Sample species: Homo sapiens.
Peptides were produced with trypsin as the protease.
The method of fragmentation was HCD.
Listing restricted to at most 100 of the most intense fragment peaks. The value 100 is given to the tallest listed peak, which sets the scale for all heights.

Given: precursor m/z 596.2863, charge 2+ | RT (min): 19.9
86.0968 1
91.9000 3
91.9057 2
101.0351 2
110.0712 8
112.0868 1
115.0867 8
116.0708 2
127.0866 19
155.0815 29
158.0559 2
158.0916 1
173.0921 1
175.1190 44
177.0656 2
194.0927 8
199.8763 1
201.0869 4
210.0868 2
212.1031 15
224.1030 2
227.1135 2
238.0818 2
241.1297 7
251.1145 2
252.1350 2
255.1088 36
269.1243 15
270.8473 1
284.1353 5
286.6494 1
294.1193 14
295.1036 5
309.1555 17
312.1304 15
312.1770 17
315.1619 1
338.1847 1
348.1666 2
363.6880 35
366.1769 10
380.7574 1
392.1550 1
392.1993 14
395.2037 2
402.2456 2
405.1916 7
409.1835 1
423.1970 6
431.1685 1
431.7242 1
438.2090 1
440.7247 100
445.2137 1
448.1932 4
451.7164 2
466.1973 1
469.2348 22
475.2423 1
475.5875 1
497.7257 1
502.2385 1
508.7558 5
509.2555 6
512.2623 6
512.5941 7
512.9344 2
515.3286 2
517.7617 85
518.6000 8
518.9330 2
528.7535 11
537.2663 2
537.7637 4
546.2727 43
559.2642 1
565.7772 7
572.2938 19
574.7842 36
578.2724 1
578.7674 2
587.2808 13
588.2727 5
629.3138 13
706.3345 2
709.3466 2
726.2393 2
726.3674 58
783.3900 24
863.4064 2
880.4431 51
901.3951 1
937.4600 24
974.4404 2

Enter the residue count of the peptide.
12 residues.

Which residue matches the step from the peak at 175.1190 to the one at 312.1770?
Measured gap 137.0580 versus residue mass 137.0589: a match to histidine (H).

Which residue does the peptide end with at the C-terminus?
Arginine [R].

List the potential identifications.
  [Carbamyl]-GGPGPGPGPYHR (0.99)

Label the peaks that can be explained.
y1 (175.1190), y2 (312.1770), y3 (475.2423), y4 (572.2938), y5 (629.3138), y6 (726.3674), y6++ (363.6880), y7 (783.3900), y7++ (392.1993), y8 (880.4431), y8++ (440.7247), y9 (937.4600), y9++ (469.2348), y10++ (517.7617), y11++ (546.2727), b1 (101.0351), b2 (158.0559), b3 (255.1088), b4 (312.1304), b5 (409.1835), y1-NH3 (158.0916), y6-NH3 (709.3466), y11-NH3++ (537.7637), b4-H2O (294.1193), b6-H2O (448.1932), a3 (227.1135), a4 (284.1353), parent-H2O++ (587.2808), int(GP-CO) (127.0866), int(GP) (155.0815), int(GPG) (212.1031), int(PGP) (252.1350), int(GPGP) (309.1555), H immonium (110.0712), R-NH3 immonium (112.0868)